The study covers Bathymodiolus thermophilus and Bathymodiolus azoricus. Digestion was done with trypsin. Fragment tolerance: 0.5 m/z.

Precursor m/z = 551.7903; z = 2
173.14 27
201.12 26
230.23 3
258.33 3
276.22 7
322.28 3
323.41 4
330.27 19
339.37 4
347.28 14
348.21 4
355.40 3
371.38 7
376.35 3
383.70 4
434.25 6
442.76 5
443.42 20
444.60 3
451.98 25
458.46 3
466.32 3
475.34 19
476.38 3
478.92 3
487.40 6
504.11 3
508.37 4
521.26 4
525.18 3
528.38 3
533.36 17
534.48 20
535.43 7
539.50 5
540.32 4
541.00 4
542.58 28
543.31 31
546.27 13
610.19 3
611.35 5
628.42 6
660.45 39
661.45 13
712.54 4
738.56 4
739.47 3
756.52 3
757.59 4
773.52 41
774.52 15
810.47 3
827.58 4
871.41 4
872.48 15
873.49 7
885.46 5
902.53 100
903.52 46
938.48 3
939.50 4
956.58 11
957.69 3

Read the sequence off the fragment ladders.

Neutral precursor mass: 1101.566 Da, from m/z 551.7903 at charge 2+.

y ladder (C-terminus first), start = water + proton (19.018):
y2 276.22: +257.20 = a gap that may be A + W, or E + K/Q, or R + T (this step gives no order)
y3 347.28: +71.06 = A
y4 475.34: +128.06 = K/Q
y5 546.27: +70.93 = A
y6 660.45: +114.18 = N
y7 773.52: +113.07 = L/I
y8 902.53: +129.01 = E
Step from the last y ion to MH+: 200.04 = a gap that may be A + E, or C + P, or L/I + S, or T + V (this step gives no order)

b series, read from the N-terminus, beginning at a proton (1.007):
b2 201.12: +200.11 = a gap that may be A + E, or C + P, or L/I + S, or T + V (this step gives no order)
b3 330.27: +129.15 = E
b4 443.42: +113.15 = L/I
b6 628.42: +185.00 = a gap that may be A + N, or G + K/Q (this step gives no order)
b8 827.58: +199.16 = a gap that may be A + K/Q (this step gives no order)
b9 956.58: +129.00 = E
Beyond the last b ion, up to the whole peptide (MH+, less water): 127.98 = K/Q

The steps fix [200.11]ELNA(K/Q)AE(K/Q), where a mass stands for residues that they leave open. L is written for L/I.

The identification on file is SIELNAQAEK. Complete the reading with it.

200.11 = SI (calculated 200.116)
Whole peptide: calculated 1101.567 Da, measured 1101.566.

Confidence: 99%
Explained peaks: {"276.22": "y2 +EK", "347.28": "y3 +A", "475.34": "y4 +Q", "546.27": "y5 +A", "660.45": "y6 +N", "773.52": "y7 +L", "902.53": "y8 +E", "451.98": "y8²⁺", "508.37": "y9²⁺ +I", "201.12": "b2 +SI", "330.27": "b3 +E", "443.42": "b4 +L", "628.42": "b6 +NA", "827.58": "b8 +QA", "956.58": "b9 +E", "258.33": "y2-H2O", "528.38": "y5-H2O", "611.35": "b6-NH3", "738.56": "b7-H2O", "810.47": "b8-NH3", "938.48": "b9-H2O", "939.50": "b9-NH3", "173.14": "a2", "444.60": "b4 iso1", "476.38": "y4 iso1", "661.45": "y6 iso1", "774.52": "y7 iso1", "903.52": "y8 iso1", "957.69": "b9 iso1"}